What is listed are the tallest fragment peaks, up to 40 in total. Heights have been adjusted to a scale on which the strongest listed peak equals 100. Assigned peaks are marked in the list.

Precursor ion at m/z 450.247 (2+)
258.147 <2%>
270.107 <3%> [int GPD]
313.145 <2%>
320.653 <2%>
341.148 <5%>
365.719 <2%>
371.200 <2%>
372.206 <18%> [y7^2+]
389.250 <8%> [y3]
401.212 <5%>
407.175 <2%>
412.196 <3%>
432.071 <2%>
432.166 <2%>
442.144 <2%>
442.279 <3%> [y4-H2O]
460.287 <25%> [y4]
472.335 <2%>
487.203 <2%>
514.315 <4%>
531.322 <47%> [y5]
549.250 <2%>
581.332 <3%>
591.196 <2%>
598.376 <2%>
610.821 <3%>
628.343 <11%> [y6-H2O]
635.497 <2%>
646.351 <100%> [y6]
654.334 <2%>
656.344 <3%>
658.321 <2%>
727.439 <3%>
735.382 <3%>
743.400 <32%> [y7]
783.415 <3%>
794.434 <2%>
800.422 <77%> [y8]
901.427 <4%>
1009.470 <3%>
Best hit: VGPDAATIR [near certain, 99%]
Mods: none; Molecular formula: C38H66N12O13; Bonds covered: 6 of 8; Protein: Envoplakin (EVPL, Q92817); Species: Homo sapiens; Specificity: one end was not made by the enzyme

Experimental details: This sample is of Homo sapiens origin. Conditions of this sample: material: esophageal biopsy. Cleaved with trypsin. The measurements were made on timsTOF Pro 2.